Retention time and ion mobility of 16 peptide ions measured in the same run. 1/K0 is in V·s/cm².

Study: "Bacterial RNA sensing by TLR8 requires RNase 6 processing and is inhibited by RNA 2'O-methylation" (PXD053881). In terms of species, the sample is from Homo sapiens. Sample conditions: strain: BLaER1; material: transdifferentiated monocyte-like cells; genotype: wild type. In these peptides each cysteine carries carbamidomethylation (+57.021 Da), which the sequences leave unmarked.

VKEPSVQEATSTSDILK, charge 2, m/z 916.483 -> 1/K0 1.118, RT 42.6 min
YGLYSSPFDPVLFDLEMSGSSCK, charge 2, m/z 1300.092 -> 1/K0 1.310, RT 91.7 min
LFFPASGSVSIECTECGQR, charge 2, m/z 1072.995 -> 1/K0 1.178, RT 70.3 min
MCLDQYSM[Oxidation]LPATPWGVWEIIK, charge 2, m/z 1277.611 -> 1/K0 1.341, RT 92.9 min
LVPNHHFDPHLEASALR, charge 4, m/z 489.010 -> 1/K0 0.847, RT 37.7 min
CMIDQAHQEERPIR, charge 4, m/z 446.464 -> 1/K0 0.762, RT 18.1 min
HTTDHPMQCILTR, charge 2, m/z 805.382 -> 1/K0 1.044, RT 20.8 min
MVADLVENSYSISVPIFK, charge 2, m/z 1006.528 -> 1/K0 1.181, RT 86.5 min
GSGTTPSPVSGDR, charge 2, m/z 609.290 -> 1/K0 0.862, RT 9.0 min
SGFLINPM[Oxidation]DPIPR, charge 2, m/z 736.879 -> 1/K0 0.976, RT 71.7 min
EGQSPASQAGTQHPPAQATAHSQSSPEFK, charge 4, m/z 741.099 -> 1/K0 0.959, RT 19.2 min
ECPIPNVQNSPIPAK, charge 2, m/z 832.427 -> 1/K0 1.038, RT 49.5 min
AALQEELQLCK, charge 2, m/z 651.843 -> 1/K0 0.943, RT 47.4 min
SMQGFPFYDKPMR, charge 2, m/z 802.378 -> 1/K0 1.038, RT 56.6 min
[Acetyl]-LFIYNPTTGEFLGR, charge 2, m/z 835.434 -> 1/K0 1.031, RT 91.6 min
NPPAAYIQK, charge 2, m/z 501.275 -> 1/K0 0.843, RT 15.4 min